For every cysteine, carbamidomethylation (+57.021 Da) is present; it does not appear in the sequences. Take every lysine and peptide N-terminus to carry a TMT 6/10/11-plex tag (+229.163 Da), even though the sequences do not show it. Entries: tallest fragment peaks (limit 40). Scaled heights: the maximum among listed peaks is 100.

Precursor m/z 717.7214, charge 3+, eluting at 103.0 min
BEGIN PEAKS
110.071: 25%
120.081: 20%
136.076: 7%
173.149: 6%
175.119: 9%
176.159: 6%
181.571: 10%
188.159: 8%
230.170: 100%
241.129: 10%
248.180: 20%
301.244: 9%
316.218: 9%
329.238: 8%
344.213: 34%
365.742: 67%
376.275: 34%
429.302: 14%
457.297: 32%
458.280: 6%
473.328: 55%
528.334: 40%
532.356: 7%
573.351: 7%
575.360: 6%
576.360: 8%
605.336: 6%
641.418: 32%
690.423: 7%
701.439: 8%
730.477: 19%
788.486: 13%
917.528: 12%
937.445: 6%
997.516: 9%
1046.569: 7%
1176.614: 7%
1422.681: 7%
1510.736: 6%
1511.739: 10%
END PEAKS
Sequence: NLALFEEEMDTRPK (almost certain)
Chemical formula: C89[13C]8H157N21[15N]2O29S | Intensity explained: 72% | Measured neutral mass: 2150.142 Da
Peak labels: 120.08 Imm-F; 230.17 intact tag; 316.22 a1; 344.21 b1; 365.74 y4^2; 376.28 y1; 429.30 a2; 457.30 b2; 473.33 y2; 528.33 b3; 641.42 b4; 730.48 y4; 788.49 b5; 917.53 b6; 1046.57 b7; 1510.74 y10; 1511.74 y10 M+1

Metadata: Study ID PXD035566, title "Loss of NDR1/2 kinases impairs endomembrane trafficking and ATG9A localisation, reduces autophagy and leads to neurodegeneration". The biological source of the sample is Mus musculus. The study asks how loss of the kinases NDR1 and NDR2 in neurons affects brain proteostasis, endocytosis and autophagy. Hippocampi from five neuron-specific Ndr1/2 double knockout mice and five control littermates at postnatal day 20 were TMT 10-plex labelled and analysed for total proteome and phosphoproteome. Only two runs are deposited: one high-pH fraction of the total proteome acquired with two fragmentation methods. Conditions of this sample: strain: C57BL/6J background; material: hippocampus; time: postnatal day 20; extract: total proteome (phospho-enrichment flow-through), high-pH reversed-phase fraction; tmt mix: 5 control and 5 Ndr1/2 double knockout hippocampi; fraction: high-pH fraction 4. For digestion, trypsin was used. Fragmentation by HCD; spectra measured on Orbitrap Eclipse.